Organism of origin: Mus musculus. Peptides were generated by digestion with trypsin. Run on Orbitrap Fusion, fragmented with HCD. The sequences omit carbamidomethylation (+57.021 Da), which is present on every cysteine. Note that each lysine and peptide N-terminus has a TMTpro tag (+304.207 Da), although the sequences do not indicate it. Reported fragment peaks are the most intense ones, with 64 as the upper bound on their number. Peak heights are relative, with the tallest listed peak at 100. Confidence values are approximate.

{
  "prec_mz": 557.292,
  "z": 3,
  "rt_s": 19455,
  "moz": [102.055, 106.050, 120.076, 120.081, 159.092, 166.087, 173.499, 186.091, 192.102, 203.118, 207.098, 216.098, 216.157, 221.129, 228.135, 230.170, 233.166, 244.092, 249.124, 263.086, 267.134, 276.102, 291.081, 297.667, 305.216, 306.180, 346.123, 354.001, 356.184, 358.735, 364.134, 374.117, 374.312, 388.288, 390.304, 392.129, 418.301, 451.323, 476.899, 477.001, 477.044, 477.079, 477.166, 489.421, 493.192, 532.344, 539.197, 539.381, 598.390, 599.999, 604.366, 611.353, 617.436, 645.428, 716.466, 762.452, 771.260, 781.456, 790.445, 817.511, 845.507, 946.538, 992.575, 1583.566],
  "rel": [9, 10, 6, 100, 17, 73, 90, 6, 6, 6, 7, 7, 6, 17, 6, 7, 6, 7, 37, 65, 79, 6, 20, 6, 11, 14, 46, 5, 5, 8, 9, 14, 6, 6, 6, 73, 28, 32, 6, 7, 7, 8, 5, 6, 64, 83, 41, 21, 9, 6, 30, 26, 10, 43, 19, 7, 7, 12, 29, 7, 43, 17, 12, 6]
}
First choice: LNLAEFLNEDTS (0.99)
Elemental formula: C67[13C]7H117N15[15N]2O26
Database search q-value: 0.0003
Measured neutral mass: 1668.854 Da
Fragment annotation: Imm-E = 102.055; y1 = 106.050; Imm-F = 120.081; y2 = 207.098; tag ion = 305.216; int EDT = 346.123; a1 = 390.304; b1 = 418.301; b2 = 532.344; a3 = 617.436; b3 = 645.428; b4 = 716.466; a5 = 817.511; b5 = 845.507; b6 = 992.575